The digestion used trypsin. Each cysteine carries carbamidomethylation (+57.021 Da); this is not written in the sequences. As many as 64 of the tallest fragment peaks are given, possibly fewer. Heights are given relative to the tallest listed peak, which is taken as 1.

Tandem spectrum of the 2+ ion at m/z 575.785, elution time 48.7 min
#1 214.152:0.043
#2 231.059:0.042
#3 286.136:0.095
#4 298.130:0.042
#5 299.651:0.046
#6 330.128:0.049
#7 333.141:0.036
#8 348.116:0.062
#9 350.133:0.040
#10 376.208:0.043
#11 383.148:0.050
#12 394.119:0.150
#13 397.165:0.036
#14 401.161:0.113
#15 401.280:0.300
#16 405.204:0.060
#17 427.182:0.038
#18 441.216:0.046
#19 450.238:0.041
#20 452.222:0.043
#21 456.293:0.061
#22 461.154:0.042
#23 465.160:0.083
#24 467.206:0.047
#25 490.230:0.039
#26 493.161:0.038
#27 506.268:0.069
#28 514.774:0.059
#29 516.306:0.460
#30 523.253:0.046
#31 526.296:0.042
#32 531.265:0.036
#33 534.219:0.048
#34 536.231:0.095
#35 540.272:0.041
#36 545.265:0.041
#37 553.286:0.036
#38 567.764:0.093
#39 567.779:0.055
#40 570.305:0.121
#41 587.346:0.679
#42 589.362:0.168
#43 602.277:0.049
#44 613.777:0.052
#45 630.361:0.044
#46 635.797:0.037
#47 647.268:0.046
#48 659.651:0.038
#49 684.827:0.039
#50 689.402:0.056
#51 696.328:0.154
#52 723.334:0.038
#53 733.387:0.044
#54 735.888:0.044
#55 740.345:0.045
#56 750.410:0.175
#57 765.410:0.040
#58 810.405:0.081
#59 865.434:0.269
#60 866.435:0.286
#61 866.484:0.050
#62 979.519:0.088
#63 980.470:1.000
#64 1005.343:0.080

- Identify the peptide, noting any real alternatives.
  AVDDYADLLR (confidence 0.99)

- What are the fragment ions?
  int DD (231.059), b_3 (286.136), int VDD (330.128), int DYA (350.133), b_4-H2O (383.148), int DDY (394.119), b_4 (401.161), y_3 (401.280), int DDYA (465.160), y_4 (516.306), y_9-H2O^2 (531.265), y_9^2 (540.272), y_5 (587.346), y_6-NH3 (733.387), y_6 (750.410), y_7 (865.434), y_7 13C (866.435), y_8 (980.470)

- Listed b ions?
  b3 and b4.